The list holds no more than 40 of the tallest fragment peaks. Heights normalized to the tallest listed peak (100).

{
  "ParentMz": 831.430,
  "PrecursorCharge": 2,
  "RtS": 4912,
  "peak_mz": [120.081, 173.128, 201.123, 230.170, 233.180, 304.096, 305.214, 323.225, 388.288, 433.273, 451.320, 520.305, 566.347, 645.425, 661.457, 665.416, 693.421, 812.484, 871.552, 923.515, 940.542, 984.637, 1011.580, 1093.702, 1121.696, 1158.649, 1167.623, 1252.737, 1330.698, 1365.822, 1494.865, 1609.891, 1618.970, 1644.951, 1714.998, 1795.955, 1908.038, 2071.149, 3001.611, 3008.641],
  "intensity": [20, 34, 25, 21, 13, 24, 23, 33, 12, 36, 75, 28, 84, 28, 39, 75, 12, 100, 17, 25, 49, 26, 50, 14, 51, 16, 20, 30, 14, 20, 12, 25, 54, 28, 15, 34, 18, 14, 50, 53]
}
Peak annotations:
120.081,immonium F
173.128,a2
201.123,b2
304.096,int. MGD
305.214,tag ion
451.320,y1
566.347,y2
665.416,y3
812.484,y4
923.515,y5-NH3
940.542,y5
1011.580,y6
1158.649,y7
1330.698,y9
ID: TVMGDFAQFVDK[TMTpro] - 99%
Molecular formula: C69[13C]7H117N15[15N]2O22S | Theoretical neutral mass: 1660.8455 Da | Matched intensity: 47% | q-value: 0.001 | Protein: Albumin (Alb, P02770) | Location: 570-581 | Precursor neutral mass: 1660.845 Da

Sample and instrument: organism=Rattus norvegicus. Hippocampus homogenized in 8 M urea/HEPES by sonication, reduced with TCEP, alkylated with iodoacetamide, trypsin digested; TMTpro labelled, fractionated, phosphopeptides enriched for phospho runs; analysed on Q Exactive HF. Sample conditions: material: hippocampus; time: aged (70 weeks old at start); tmt mix: ethanol gavage and water gavage rats; fraction: 22. The proteins underwent trypsin digestion. Acquisition instrument: Q Exactive HF.